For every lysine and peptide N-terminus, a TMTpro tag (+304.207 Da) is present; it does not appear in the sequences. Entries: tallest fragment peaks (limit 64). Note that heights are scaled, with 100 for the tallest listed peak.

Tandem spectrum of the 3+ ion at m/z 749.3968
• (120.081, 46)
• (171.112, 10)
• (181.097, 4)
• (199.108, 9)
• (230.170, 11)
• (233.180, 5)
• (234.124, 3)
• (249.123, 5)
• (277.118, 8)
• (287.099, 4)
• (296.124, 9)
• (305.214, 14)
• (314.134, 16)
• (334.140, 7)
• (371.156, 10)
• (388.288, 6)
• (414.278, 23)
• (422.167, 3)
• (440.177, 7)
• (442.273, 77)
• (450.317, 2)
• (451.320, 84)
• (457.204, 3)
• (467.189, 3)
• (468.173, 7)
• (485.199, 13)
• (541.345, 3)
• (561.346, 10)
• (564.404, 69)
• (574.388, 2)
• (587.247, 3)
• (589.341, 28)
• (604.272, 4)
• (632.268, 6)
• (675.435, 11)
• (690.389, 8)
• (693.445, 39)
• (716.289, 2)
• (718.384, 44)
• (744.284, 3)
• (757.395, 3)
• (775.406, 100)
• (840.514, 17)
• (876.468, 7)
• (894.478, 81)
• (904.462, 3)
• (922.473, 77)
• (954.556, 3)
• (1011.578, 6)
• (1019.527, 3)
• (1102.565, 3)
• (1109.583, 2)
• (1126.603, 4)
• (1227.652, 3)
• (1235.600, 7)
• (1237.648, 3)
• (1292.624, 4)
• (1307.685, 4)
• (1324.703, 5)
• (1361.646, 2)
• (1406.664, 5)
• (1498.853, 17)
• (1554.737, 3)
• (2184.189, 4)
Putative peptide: HFEGFPTDGNFELK (prob. 0.99)
Error: +0.9 ppm
Share of listed intensity explained: 90%
Neutral mass: 2245.169 Da
Stretches of unproven order: none
Assigned peaks: 120.081: imm. F | 171.112: internal PT-CO | 181.097: internal PT-H2O | 199.108: internal PT | 249.123: internal FE-CO | 277.118: internal FE | 287.099: internal DGN | 296.124: internal PTD-H2O | 305.214: whole tag | 314.134: internal PTD | 334.140: internal FEG | 371.156: internal PTDG | 414.278: a1 | 442.273: b1 | 451.320: y1 | 485.199: internal PTDGN | 561.346: a2 | 564.404: y2 | 589.341: b2 | 632.268: internal PTDGNF | 675.435: y3-H2O | 690.389: a3 | 693.445: y3 | 718.384: b3 | 757.395: b4-H2O | 775.406: b4 | 840.514: y4 | 894.478: a5 | 904.462: b5-H2O | 922.473: b5 | 954.556: y5 | 1011.578: y6 | 1019.527: b6 | 1102.565: b7-H2O | 1109.583: y7-NH3 | 1126.603: y7 | 1227.652: y8 | 1235.600: b8 | 1292.624: b9 | 1307.685: y9-NH3 | 1324.703: y9 | 1406.664: b10

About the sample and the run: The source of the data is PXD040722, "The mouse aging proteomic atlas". Species: Mus musculus. Proteomic atlas of aging across eight mouse tissues (aorta, brain, heart, kidney, liver, lung, gastrocnemius muscle, abdominal skin) from male mice aged 6, 15, 24 and 30 months, with 4 biological replicates per age. Whole-tissue lysates and, for five tissues, a low-soluble protein-enriched fraction were analysed with TMT16plex labelling, so each multiplexed run combines all ages. The sample: strain: C57BL/6J; genotype: wild type; mixed in run: ages 6, 15, 24 and 30 months. Digestion enzyme: trypsin. Instrument for these spectra: Orbitrap Fusion Lumos.